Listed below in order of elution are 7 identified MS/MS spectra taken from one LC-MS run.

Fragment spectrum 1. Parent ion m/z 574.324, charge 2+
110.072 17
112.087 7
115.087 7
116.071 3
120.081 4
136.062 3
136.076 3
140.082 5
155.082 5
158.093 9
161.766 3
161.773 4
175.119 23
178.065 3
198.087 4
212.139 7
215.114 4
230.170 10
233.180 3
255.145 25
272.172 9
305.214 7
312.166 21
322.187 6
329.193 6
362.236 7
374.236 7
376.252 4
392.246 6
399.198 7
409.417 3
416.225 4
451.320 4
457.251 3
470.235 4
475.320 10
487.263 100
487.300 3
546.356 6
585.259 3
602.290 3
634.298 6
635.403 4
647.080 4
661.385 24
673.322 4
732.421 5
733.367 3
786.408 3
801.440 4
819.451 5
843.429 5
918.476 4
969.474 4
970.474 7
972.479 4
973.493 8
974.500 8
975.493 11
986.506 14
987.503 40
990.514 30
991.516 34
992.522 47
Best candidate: (+304.21)-GLADASGPR
ID confidence: secure
Calculated mass: 1146.6318 Da
Bond coverage: 8 of 8
Organism: Homo sapiens
Identified fragments: [(112.087, "immonium R-NH3"), (155.082, "GP internal"), (158.093, "y1-NH3"), (175.119, "y1"), (255.145, "y2-NH3"), (272.172, "y2"), (305.214, "intact tag"), (312.166, "y3-NH3"), (329.193, "y3"), (362.236, "b1"), (399.198, "y4-NH3"), (416.225, "y4"), (470.235, "y5-NH3"), (475.320, "b2"), (487.263, "y5"), (546.356, "b3"), (585.259, "y6-NH3"), (602.290, "y6"), (661.385, "b4"), (673.322, "y7"), (732.421, "b5"), (786.408, "y8"), (801.440, "b6-H2O"), (819.451, "b6")]

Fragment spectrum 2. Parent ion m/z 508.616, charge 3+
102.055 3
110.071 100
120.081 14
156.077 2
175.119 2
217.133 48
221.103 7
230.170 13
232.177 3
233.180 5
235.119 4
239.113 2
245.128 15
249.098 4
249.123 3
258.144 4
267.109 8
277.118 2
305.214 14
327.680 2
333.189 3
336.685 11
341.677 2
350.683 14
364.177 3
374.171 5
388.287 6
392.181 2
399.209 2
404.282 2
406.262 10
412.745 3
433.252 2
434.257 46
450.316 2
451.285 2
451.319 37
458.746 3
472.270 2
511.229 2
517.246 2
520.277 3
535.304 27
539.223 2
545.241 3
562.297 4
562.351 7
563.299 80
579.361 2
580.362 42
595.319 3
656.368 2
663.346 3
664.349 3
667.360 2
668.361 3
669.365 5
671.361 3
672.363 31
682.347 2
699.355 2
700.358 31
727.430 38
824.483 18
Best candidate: (+304.21)-EEHPFEK(+304.21)
ID confidence: secure
Calculated mass: 1522.8277 Da
Bond coverage: 6 of 6
Organism: Homo sapiens
Identified fragments: [(102.055, "immonium E"), (110.071, "immonium H"), (120.081, "immonium F"), (217.133, "PF-CO internal"), (235.119, "HP internal"), (239.113, "EH-CO internal"), (245.128, "PF internal"), (249.098, "EH-H2O internal"), (249.123, "FE-CO internal"), (267.109, "EH internal"), (277.118, "FE internal"), (305.214, "intact tag"), (341.677, "b3-H2O^2"), (350.683, "b3^2"), (374.171, "PFE internal"), (399.209, "b4^2"), (406.262, "a1"), (412.745, "y4^2"), (434.257, "b1"), (451.319, "y1"), (472.270, "y5-H2O^2"), (511.229, "EHPF internal"), (535.304, "a2"), (562.351, "y2-H2O"), (563.299, "b2"), (580.362, "y2"), (672.363, "a3"), (682.347, "b3-H2O"), (700.358, "b3"), (727.430, "y3"), (824.483, "y4")]

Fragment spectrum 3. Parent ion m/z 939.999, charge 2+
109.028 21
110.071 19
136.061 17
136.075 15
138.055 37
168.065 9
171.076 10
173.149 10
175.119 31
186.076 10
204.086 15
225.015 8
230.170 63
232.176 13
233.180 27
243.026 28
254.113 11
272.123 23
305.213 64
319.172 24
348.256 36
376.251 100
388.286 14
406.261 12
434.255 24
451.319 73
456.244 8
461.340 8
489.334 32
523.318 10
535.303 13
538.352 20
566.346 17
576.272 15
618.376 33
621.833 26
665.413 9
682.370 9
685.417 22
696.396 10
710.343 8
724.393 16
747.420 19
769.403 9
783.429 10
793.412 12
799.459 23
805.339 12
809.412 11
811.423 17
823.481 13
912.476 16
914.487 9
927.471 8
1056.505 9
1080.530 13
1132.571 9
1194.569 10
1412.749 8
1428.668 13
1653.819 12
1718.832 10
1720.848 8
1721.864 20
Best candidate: (+304.21)-ETFSSAEGTVDK(+304.21)
ID confidence: secure
Calculated mass: 1877.9868 Da
Bond coverage: 9 of 11
Organism: Homo sapiens
Identified fragments: [(305.213, "intact tag"), (406.261, "a1"), (434.255, "b1"), (451.319, "y1"), (535.303, "b2"), (566.346, "y2"), (665.413, "y3"), (682.370, "b3"), (769.403, "b4"), (823.481, "y5"), (927.471, "b6"), (1056.505, "b7"), (1428.668, "b11")]

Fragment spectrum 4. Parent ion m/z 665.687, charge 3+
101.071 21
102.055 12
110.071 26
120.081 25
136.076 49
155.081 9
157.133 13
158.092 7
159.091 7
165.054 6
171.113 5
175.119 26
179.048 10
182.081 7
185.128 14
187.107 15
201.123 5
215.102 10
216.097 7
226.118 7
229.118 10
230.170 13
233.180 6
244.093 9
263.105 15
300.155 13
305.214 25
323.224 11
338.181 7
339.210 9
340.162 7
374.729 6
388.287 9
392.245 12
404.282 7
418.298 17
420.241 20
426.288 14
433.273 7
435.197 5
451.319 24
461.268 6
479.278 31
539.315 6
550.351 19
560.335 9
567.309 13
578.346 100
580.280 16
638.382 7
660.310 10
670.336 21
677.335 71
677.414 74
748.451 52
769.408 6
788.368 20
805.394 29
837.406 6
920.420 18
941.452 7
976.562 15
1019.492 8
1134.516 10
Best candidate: (+304.21)-SSVVALDVDQPGANYR
ID confidence: secure
Calculated mass: 1994.0394 Da
Bond coverage: 13 of 15
Organism: Homo sapiens
Identified fragments: [(101.071, "immonium Q"), (136.076, "immonium Y"), (155.081, "PG internal"), (157.133, "AL-CO internal"), (158.092, "y1-NH3"), (171.113, "VA internal"), (175.119, "y1"), (185.128, "AL internal"), (187.107, "SV internal"), (201.123, "LD-CO internal"), (215.102, "DV internal"), (216.097, "DQ-CO internal"), (226.118, "QP internal"), (229.118, "LD internal"), (244.093, "DQ internal"), (300.155, "ALD internal"), (305.214, "intact tag"), (338.181, "y2"), (340.162, "PGAN internal"), (392.245, "b1"), (435.197, "y3-NH3"), (461.268, "b2-H2O"), (479.278, "b2"), (550.351, "a3"), (560.335, "b3-H2O"), (578.346, "b3"), (580.280, "y5"), (660.310, "y6-NH3"), (677.335, "y6"), (677.414, "b4"), (748.451, "b5"), (788.368, "y7-NH3"), (805.394, "y7"), (920.420, "y8"), (976.562, "b7"), (1019.492, "y9"), (1134.516, "y10")]

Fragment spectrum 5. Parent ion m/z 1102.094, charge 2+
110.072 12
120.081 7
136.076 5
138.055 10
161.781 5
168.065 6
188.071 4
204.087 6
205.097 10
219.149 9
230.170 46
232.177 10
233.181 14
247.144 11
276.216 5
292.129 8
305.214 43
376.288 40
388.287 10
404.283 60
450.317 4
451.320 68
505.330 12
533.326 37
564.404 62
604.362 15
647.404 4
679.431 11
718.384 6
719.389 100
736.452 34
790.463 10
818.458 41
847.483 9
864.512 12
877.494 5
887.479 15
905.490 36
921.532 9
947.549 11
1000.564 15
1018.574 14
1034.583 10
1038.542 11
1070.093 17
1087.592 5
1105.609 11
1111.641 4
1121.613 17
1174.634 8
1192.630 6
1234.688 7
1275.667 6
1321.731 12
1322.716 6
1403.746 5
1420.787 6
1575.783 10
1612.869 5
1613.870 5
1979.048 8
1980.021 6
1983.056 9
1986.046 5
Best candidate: (+304.21)-VEADVSLSSM(+15.99)QGDLK(+304.21)
ID confidence: secure
Calculated mass: 2202.1699 Da
Bond coverage: 14 of 14
Organism: Homo sapiens
Identified fragments: [(305.214, "intact tag"), (376.288, "a1"), (404.283, "b1"), (451.320, "y1"), (505.330, "a2"), (533.326, "b2"), (564.404, "y2"), (604.362, "b3"), (679.431, "y3"), (719.389, "b4"), (736.452, "y4"), (790.463, "a5"), (818.458, "b5"), (847.483, "y5-NH3"), (864.512, "y5"), (877.494, "a6"), (887.479, "b6-H2O"), (905.490, "b6"), (947.549, "y6-CH4SO"), (1000.564, "b7-H2O"), (1018.574, "b7"), (1034.583, "y7-CH4SO"), (1070.093, "prec-CH4SO^2"), (1087.592, "b8-H2O"), (1105.609, "b8"), (1121.613, "y8-CH4SO"), (1174.634, "b9-H2O"), (1192.630, "b9"), (1234.688, "y9-CH4SO"), (1275.667, "b10-CH4SO"), (1321.731, "y10-CH4SO"), (1420.787, "y11-CH4SO"), (1575.783, "b13-CH4SO")]

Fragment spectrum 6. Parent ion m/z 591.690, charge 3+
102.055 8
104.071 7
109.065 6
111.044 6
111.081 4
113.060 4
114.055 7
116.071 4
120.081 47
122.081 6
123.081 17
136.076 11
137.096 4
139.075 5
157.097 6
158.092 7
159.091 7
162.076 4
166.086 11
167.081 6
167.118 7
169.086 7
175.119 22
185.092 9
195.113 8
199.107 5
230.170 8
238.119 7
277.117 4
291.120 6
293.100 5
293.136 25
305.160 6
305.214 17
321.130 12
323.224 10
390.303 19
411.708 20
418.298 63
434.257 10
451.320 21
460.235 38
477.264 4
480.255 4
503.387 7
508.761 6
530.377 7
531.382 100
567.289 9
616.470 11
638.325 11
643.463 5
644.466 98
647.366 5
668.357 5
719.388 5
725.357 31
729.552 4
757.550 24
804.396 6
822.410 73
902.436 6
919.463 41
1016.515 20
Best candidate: (+304.21)-LLLLPPPSASSAFR
ID confidence: secure
Calculated mass: 1772.0521 Da
Bond coverage: 11 of 13
Organism: Homo sapiens
Identified fragments: [(120.081, "immonium F"), (157.097, "PS-CO internal"), (158.092, "y1-NH3"), (167.081, "PS-H2O internal"), (167.118, "PP-CO internal"), (175.119, "y1"), (185.092, "PS internal"), (195.113, "PP internal"), (305.160, "y2-NH3"), (305.214, "intact tag"), (390.303, "a1"), (411.708, "y8^2"), (418.298, "b1"), (460.235, "y9^2"), (480.255, "y4"), (503.387, "a2"), (508.761, "y10^2"), (531.382, "b2"), (567.289, "y5"), (616.470, "a3"), (638.325, "y6"), (644.466, "b3"), (725.357, "y7"), (729.552, "a4"), (757.550, "b4"), (804.396, "y8-H2O"), (822.410, "y8"), (902.436, "y9-NH3"), (919.463, "y9"), (1016.515, "y10")]

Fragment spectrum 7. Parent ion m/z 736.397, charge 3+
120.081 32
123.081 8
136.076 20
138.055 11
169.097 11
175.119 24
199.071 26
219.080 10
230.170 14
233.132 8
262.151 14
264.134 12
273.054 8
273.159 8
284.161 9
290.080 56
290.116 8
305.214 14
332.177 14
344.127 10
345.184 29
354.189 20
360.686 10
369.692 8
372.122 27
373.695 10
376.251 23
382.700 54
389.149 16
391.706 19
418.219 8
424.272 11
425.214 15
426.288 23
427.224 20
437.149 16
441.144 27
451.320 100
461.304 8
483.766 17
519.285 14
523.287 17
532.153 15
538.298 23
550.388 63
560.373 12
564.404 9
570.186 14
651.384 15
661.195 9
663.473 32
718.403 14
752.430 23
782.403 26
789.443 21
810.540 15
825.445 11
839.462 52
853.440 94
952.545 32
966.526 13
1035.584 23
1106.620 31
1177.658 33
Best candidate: (+304.21)-AM(+15.99)TTGAIAAM(+15.99)LSTILYSR
ID confidence: secure
Calculated mass: 2206.1662 Da
Bond coverage: 13 of 17
Organism: Homo sapiens
Identified fragments: [(136.076, "immonium Y"), (175.119, "y1"), (262.151, "y2"), (290.116, "AAM(+15.99) internal"), (305.214, "intact tag"), (376.251, "b1"), (425.214, "y3"), (523.287, "b2"), (538.298, "y4"), (651.384, "y5"), (718.403, "b5-CH4SO"), (752.430, "y6"), (782.403, "b5"), (789.443, "b6-CH4SO"), (825.445, "a6"), (839.462, "y7"), (853.440, "b6"), (952.545, "y8"), (966.526, "b7"), (1035.584, "y9-CH4SO"), (1106.620, "y10-CH4SO"), (1177.658, "y11-CH4SO")]

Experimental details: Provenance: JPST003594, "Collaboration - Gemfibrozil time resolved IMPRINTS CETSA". Sample origin: Homo sapiens. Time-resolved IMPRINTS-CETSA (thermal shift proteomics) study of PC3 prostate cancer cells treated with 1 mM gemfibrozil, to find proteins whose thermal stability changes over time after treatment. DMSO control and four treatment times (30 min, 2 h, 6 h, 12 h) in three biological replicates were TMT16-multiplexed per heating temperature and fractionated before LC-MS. Recorded for this sample: strain: PC3; fraction: 5. Digest: trypsin. The fragmentation method was HCD, and the measurements were made on Q Exactive.